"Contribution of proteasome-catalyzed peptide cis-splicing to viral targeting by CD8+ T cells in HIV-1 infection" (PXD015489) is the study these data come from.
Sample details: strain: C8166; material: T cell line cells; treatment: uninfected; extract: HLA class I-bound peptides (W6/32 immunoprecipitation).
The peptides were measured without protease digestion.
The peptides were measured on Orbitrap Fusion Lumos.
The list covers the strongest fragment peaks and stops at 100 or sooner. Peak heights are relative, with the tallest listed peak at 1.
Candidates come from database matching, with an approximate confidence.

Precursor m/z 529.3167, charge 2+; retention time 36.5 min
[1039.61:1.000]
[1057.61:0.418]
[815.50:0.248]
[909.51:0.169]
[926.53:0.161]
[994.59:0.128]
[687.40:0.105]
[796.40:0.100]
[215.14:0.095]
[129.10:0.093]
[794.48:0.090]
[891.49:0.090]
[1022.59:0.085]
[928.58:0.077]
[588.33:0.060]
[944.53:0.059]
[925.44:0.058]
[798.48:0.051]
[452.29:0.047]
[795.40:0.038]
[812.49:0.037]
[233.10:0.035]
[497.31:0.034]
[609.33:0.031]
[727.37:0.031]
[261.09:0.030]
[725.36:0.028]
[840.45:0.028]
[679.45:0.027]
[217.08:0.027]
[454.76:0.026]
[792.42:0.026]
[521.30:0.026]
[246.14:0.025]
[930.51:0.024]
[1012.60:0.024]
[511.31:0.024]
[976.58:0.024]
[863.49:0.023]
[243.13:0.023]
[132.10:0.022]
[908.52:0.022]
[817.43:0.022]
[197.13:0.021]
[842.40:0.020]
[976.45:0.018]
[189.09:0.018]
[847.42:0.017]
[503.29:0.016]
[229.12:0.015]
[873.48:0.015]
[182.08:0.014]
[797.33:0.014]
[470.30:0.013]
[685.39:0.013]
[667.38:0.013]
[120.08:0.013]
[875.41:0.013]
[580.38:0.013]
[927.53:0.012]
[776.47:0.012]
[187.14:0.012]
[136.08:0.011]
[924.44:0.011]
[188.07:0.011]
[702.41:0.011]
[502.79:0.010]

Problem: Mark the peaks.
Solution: 132.10: y1, 215.14: a2, 229.12: y2-NH3, 243.13: b2, 246.14: y2, 452.29: b4-H2O, 454.76: b8-H2O^2, 470.30: b4, 580.38: b5-H2O, 588.33: y5, 679.45: b6-H2O, 687.40: y6, 794.48: b7-H2O, 798.48: y7-NH3, 812.49: b7, 815.50: y7, 908.52: b8-H2O, 909.51: b8-NH3, 926.53: b8, 928.58: y8

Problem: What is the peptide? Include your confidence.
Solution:
1. EIKVKVDNI (prob. 0.99)

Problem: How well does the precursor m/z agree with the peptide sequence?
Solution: Theory gives m/z 529.3162; the error is then +0.9 ppm.